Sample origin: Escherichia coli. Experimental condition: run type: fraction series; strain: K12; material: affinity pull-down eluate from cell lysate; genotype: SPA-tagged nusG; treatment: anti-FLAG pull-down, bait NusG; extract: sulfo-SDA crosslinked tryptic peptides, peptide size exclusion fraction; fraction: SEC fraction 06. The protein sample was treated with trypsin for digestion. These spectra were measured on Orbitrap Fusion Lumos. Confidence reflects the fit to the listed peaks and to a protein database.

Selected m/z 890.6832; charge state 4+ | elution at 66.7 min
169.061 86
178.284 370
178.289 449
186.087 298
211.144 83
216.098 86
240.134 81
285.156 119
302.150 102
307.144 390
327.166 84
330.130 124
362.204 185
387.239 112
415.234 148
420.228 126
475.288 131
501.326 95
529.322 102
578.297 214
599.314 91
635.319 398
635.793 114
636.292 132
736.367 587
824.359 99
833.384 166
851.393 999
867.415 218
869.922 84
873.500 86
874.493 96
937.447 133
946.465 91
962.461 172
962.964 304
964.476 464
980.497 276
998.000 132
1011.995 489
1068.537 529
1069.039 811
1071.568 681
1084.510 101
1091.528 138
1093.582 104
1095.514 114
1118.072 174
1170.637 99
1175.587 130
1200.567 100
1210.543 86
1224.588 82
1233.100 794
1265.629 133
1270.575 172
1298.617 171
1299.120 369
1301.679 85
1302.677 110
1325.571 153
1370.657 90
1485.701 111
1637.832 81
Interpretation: ANVSQVMHIIGDVAGRDC(+57.02)VLVDDMIDTGGTLC(+57.02)K
Certainty: firm, 99%
Other contenders: none in contention
PTMs: carbamidomethylation on C18 and carbamidomethylation on C32; Formula: C147H247N43O51S4; Mass error: +2.8 ppm; Matched intensity: 67%; Bond coverage: 20 of 32; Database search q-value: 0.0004; Protein match: Ribose-phosphate pyrophosphokinase (prs, P0A719); Residues: 199-231; Species: Escherichia coli; Residues whose order the peaks leave open: A1-N2, S4-V6, M7-H8, G11-D12, V13-C18, G29-T30, C32-K33
Interpreted peaks:
- 169.06: b_2-NH3+
- 186.09: b_2+
- 216.10: int. SQ
- 285.16: b_3+
- 307.14: y_2+
- 330.13: int. VDD
- 420.23: y_3+
- 578.30: y_5+
- 599.31: b_6+
- 635.32: y_6+
- 736.37: y_7+
- 833.38: y_8-H2O+
- 851.39: y_8+
- 867.42: b_8+
- 946.47: y_9-H2O+
- 962.46: b_18++
- 962.96: b_18++ M+1
- 964.48: y_9+
- 980.50: b_9+
- 1012.00: b_19++
- 1068.54: b_20++
- 1069.04: b_20++ M+1
- 1093.58: b_10+
- 1095.51: y_10+
- 1118.07: b_21++
- 1175.59: b_22++
- 1210.54: y_11+
- 1224.59: b_23-NH3++
- 1233.10: b_23++
- 1265.63: b_12+
- 1298.62: b_24++
- 1299.12: b_24++ M+1
- 1325.57: y_12+